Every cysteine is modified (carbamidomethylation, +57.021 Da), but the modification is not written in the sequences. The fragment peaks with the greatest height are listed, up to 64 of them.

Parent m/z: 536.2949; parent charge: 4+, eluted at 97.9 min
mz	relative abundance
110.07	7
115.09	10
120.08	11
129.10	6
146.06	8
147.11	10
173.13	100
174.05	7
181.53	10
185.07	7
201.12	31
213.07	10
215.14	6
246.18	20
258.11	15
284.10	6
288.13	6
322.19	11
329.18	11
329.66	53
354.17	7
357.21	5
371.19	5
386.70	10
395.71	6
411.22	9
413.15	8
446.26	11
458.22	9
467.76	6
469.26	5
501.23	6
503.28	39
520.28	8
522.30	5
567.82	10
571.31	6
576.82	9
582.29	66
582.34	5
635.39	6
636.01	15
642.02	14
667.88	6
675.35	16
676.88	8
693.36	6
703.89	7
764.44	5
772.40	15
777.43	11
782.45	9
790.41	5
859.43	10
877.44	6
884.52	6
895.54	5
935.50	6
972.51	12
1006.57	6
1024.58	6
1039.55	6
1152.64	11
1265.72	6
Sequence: SLQELFLAHILSPW[+3.9949]GAEVK
Probability: 90%
Alternatives: -
Modified residues: oxidation to kynurenine on W14; Elemental formula: C100H156N24O28; Error: -0.7 ppm; Share of listed intensity explained: 61%; Species: Homo sapiens; Residues the ladder does not order: S1-L2, F6-H9, A16-E17
Fragment ions: 173.13 is a(2)+ | 503.28 is y(5)+ | 201.12 is b(2)+ | 246.18 is y(2)+ | 675.35 is y(6)-H2O+ | 772.40 is y(7)-H2O+ | 258.11 is int. QE | 972.51 is y(9)-H2O+ | 120.08 is immonium F | 329.18 is b(3)+ | 1152.64 is b(10)+ | 446.26 is y(4)+ | 322.19 is int. LAH | 777.43 is y(14)-H2O++ | 567.82 is b(10)-H2O++ | 386.70 is y(7)-H2O++ | 859.43 is y(8)-H2O+ | 147.11 is y(1)+ | 458.22 is b(4)+ | 576.82 is b(10)++ | 676.88 is b(12)++ | 520.28 is b(9)++ | 703.89 is y(13)-H2O++ | 110.07 is immonium H | 667.88 is b(12)-H2O++ | 129.10 is y(1)-H2O+ | 395.71 is y(7)++ | 693.36 is y(6)+ | 571.31 is b(5)+ | 1265.72 is b(11)+ | 1039.55 is b(9)+ | 288.13 is int. PW[+3.9949] | 877.44 is y(8)+ | 469.26 is int. FLAH | 790.41 is y(7)+ | 371.19 is int. LQE | 357.21 is y(3)-H2O+

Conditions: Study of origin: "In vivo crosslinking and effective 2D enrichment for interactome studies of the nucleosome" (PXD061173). The sample comes from Homo sapiens. The sample: strain: K562; material: whole cells; treatment: in vivo crosslinking with DSBSO; dose: 2 mM DSBSO; extract: DBCO bead affinity enrichment of crosslinked peptides, size exclusion fractionation; fraction: SEC fraction 10. The sample was digested using trypsin. Acquired on Orbitrap Eclipse with HCD.